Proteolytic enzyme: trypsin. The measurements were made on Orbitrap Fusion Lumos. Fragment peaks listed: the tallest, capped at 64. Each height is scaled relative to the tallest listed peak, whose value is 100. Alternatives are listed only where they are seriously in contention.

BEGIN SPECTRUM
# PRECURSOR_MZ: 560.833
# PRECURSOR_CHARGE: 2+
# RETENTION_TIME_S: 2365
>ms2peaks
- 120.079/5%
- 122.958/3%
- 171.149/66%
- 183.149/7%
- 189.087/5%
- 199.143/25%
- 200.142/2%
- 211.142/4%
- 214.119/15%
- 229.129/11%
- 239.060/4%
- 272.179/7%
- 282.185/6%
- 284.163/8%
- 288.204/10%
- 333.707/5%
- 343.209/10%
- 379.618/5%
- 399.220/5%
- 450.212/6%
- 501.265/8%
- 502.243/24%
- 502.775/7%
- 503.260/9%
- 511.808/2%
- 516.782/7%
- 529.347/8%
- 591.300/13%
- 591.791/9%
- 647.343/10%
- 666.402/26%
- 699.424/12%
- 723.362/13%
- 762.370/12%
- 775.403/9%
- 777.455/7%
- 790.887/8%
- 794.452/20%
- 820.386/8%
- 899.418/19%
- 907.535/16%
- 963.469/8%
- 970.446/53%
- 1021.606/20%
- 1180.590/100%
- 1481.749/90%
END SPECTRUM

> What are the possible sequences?
VNLQHALGLR
How sure: 0.99

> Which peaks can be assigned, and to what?
b2 = 214.119, y2 = 288.204, y6++ = 333.707, y5 = 529.347, y6 = 666.402, y7 = 794.452, y8 = 907.535, y9 = 1021.606

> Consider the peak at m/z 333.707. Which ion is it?
Assignment for m/z 333.707: y6++, i.e. the last 6 residues (HALGLR), charge 2+.